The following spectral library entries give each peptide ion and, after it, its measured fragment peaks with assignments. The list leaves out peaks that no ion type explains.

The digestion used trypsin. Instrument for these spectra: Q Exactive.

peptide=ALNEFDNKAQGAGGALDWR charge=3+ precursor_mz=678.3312
120.081 16 Imm-F
129.066 3 int GA
157.134 56 a2
158.092 3 y1-17
159.092 5 Imm-W
175.119 16 y1
185.129 34 b2
186.088 5 int QG
200.139 3 int KA
201.124 7 int LD-28
216.098 11 int NE-28
226.082 9 int NE-18
228.134 6 int LN
229.118 5 int LD
230.077 3 int DN
244.093 16 int NE
263.103 3 int FD
299.173 7 b3
344.173 6 y2-17
361.198 100 y2
377.143 2 int FDN
391.160 4 int NEF
428.211 2 b4
476.225 6 y3
589.314 5 y4
660.348 4 y5
717.371 7 y6
774.390 24 y7
845.427 6 y8
902.449 23 y9
1013.477 7 y10-17
1030.508 10 y10
1101.545 14 y11
Assignment confidence: very high, 99%